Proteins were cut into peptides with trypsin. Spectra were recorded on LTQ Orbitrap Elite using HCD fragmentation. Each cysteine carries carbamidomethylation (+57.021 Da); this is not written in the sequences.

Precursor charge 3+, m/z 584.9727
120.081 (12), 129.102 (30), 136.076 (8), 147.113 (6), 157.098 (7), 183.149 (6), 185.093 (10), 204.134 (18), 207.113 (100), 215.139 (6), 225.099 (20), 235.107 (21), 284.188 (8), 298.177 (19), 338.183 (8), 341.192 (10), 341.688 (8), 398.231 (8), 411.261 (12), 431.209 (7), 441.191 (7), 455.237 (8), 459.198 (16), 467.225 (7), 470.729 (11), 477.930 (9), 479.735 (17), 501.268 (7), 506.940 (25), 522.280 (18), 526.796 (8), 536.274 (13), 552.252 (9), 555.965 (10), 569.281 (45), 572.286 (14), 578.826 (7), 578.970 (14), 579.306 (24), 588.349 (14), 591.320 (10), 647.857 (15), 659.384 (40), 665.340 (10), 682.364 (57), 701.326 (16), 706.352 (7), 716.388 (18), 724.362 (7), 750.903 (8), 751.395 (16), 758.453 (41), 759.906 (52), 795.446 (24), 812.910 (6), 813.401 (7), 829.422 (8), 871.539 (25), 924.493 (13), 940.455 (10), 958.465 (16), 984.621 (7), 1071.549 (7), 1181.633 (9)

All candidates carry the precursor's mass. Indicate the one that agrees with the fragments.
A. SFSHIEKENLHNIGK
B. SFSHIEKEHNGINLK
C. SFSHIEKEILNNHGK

C. Matching the b and y ions to the spectrum gives 18 for A, 17 for B and 25 for C.

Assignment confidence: secure, 99%
Fragment matches: {"207.113": "a2", "682.364": "y6", "759.906": "y13++", "569.281": "y5", "129.102": "y1-H2O", "506.940": "y13+++", "795.446": "y7", "579.306": "parent-H2O+++ M+1", "235.107": "b2", "225.099": "internal SH", "204.134": "y2", "716.388": "y12++", "479.735": "b8++", "459.198": "b4", "958.465": "b8", "751.395": "y13-NH3++", "701.326": "b6", "647.857": "y11++", "572.286": "b5", "578.970": "parent-H2O+++", "924.493": "y8", "536.274": "b9++", "120.081": "Imm-F", "470.729": "b8-H2O++", "940.455": "b8-H2O", "665.340": "y6-NH3", "591.320": "y10++", "341.192": "y3", "555.965": "y14+++", "477.930": "y12+++", "1181.633": "y10", "552.252": "y5-NH3", "526.796": "y9++", "338.183": "internal SHI", "398.231": "y7++", "455.237": "y4", "829.422": "b7", "750.903": "y13-H2O++", "341.688": "y6++", "1071.549": "b9", "441.191": "b4-H2O", "467.225": "internal SHIE", "147.113": "y1"}